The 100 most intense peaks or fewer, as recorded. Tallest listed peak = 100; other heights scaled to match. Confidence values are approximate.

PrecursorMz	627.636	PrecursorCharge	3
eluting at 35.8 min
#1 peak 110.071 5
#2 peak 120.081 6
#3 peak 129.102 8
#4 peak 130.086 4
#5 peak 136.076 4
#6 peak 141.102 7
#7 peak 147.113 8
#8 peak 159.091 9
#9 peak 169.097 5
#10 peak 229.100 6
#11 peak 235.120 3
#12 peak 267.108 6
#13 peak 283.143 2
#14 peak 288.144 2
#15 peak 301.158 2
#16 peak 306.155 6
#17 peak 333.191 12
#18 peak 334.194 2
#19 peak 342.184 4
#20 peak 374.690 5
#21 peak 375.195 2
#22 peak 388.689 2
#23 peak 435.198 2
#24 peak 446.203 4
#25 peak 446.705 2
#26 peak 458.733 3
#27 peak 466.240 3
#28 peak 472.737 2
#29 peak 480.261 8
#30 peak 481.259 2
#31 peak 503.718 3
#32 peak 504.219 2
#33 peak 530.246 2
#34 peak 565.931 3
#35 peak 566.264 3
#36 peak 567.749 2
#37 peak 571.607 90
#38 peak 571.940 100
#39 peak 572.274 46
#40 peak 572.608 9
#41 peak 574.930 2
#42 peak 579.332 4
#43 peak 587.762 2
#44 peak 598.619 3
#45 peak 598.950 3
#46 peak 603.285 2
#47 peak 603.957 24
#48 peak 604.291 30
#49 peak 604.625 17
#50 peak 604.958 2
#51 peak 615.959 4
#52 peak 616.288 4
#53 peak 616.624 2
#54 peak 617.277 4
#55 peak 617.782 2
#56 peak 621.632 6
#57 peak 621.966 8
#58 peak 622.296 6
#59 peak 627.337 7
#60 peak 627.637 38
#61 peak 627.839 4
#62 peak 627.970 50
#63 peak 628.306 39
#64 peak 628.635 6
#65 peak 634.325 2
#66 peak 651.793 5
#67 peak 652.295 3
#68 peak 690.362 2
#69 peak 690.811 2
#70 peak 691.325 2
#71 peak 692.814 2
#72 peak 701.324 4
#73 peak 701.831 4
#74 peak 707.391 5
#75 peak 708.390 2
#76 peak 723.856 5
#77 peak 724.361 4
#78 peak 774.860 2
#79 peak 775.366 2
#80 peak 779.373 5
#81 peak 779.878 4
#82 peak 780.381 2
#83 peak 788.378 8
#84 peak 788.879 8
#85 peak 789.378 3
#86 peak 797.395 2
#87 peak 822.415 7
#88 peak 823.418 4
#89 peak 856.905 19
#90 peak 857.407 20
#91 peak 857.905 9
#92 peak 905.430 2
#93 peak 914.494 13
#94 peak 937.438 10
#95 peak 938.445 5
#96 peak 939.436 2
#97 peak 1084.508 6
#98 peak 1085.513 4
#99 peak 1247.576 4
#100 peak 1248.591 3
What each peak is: y1 147.113; y2 333.191; y3 480.261; y4 579.332; y5 707.391; y6 822.415; y7 937.438; y8 1084.508; y9 1247.576; y11++ 723.856; y12++ 788.378; y13++ 856.905; y13+++ 571.607; y14++ 905.430; y14+++ 603.957; b2 169.097; b3 306.155; b4 435.198; b6 634.325; b7 797.395; b8++ 472.737; b9++ 530.246; b10++ 587.762; b11++ 651.793; b12++ 701.324; b13++ 774.860; y1-H2O 129.102; y1-NH3 130.086; y5-NH3 690.362; b3-H2O 288.144; b7-H2O 779.373; b12-NH3++ 692.814; a2 141.102; p-H2O+++ 621.632; p+++ 627.637; PH internal 235.120; HE internal 267.108; HEAK internal 466.240; immonium H 110.071; immonium F 120.081; immonium Y 136.076; immonium W 159.091; y2 isotope 334.194; y3 isotope 481.259; y13+++ isotope 571.940; y13+++ 2nd isotope 572.274; y13+++ 3rd isotope 572.608; y14+++ isotope 604.291; y14+++ 2nd isotope 604.625; y14+++ 3rd isotope 604.958; p-H2O+++ isotope 621.966; p-H2O+++ 2nd isotope 622.296; p+++ isotope 627.970; p+++ 2nd isotope 628.306; p+++ 3rd isotope 628.635; b11++ isotope 652.295; b12++ isotope 701.831; y5 isotope 708.390; y11++ isotope 724.361; b13++ isotope 775.366; b7-H2O isotope 780.381; y12++ isotope 788.879; y12++ 2nd isotope 789.378; y6 isotope 823.418; y13++ isotope 857.407; y13++ 2nd isotope 857.905; y7 isotope 938.445; y8 isotope 1085.513
Top candidate: APHEAKYFDDQVFWK 0.99
PTMs: none
Measured neutral mass: 1879.886 Da
Order taken from the database: A5-K6

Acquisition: Conditions of this sample: run type: standard. The fragments were produced by HCD. Material: synthetic peptides.